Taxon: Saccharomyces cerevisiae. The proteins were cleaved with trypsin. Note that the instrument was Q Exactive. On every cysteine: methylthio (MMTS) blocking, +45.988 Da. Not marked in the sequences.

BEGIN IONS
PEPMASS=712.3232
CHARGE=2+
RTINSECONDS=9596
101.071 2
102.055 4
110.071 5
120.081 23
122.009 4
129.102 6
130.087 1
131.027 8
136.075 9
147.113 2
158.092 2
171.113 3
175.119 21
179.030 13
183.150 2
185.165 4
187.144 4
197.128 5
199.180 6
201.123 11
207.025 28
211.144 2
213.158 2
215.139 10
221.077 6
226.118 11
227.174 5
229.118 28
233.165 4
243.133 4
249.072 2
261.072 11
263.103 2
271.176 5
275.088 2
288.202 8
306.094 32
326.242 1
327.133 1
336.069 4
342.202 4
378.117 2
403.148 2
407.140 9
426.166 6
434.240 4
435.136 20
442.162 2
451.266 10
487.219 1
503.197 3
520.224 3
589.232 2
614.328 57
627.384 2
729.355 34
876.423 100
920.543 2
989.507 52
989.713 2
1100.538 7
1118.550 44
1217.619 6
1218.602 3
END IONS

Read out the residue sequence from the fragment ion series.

The neutral mass calculated from the precursor m/z 712.3232 and charge 2+ is 1422.632 Da.

y ions, from the C-terminus, starting at water plus a proton (19.018):
y1 175.119: +156.101 = R
y2 288.202: +113.083 = L/I
y3 451.266: +163.064 = Y
y4 614.328: +163.062 = Y
y5 729.355: +115.027 = D
y6 876.423: +147.068 = F
y7 989.507: +113.084 = L/I
y8 1118.550: +129.043 = E
y9 1217.619: +99.069 = V
Subtract the last y ion from the whole peptide (MH+): 206.02 = a mass that would fit C(+45.99) + G

Here is the b series, read from the N-terminus and starting from a proton (1.007):
b2 207.025: +206.018 = a mass that would fit C(+45.99) + G
b3 306.094: +99.069 = V
b4 435.136: +129.042 = E

These steps get as far as [206.018]VELFDYYLR, leaving the gaps open. Mass does not tell L from I, so L stands for either.

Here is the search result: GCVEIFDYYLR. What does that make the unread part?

GC[+45.9877] weighs 206.018, for the gap of 206.018.
Whole peptide: calculated 1422.631 Da, measured 1422.632.

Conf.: very high, 99%
Ion assignments: y6 at 876.423 | y4 at 614.328 | y7 at 989.507 | y8 at 1118.550 | y5 at 729.355 | b3 at 306.094 | b2 at 207.025 | int. VE at 229.118 | F immonium at 120.081 | y1 at 175.119 | b4 at 435.136 | a2 at 179.030 | int. VE-CO at 201.123 | y3 at 451.266 | int. EI-CO at 215.139 | Y immonium at 136.075 | a4 at 407.140 | y2 at 288.202 | y8-H2O at 1100.538 | int. FDY at 426.166 | int. CV-CO at 221.077 | y9 at 1217.619 | y2-NH3 at 271.176 | int. EI at 243.133 | E immonium at 102.055 | y3-NH3 at 434.240 | int. VEI at 342.202 | int. CVE at 378.117 | int. FDYY at 589.232 | int. FD at 263.103 | y1-NH3 at 158.092 | int. DYY at 442.162 | int. CV at 249.072 | int. YY at 327.133